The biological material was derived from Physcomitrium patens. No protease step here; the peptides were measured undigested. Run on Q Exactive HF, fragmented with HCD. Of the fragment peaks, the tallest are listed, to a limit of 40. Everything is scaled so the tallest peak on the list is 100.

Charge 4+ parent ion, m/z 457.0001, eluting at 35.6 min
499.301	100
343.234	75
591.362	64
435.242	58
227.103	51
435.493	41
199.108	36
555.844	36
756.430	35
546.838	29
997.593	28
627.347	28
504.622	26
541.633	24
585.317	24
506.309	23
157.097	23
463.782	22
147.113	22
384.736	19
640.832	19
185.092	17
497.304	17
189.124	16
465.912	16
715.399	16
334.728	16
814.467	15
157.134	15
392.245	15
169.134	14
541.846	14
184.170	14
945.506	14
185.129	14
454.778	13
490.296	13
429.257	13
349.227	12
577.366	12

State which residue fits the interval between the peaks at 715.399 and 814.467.
Peak-to-peak difference 99.068; matches valine (V), residue mass 99.068.

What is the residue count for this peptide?
16 residues.

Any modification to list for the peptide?
The answer is no.

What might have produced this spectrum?
#1 SPEPEVKIMVEKDPVK 0.99

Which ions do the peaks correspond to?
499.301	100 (none)
343.234	75 (y3+)
591.362	64 (none)
435.242	58 (y15++++)
227.103	51 (none)
435.493	41 (y15++++ isotope)
199.108	36 (none)
555.844	36 (none)
756.430	35 (y13++)
546.838	29 (none)
997.593	28 (none)
627.347	28 (none)
504.622	26 (y13+++)
541.633	24 (none)
585.317	24 (none)
506.309	23 (none)
157.097	23 (a2+)
463.782	22 (none)
147.113	22 (y1+)
384.736	19 (none)
640.832	19 (none)
185.092	17 (b2+)
497.304	17 (none)
189.124	16 (none)
465.912	16 (none)
715.399	16 (y6+)
334.728	16 (none)
814.467	15 (y7+)
157.134	15 (none)
392.245	15 (none)
169.134	14 (none)
541.846	14 (none)
184.170	14 (none)
945.506	14 (y8+)
185.129	14 (none)
454.778	13 (none)
490.296	13 (none)
429.257	13 (y11+++)
349.227	12 (none)
577.366	12 (none)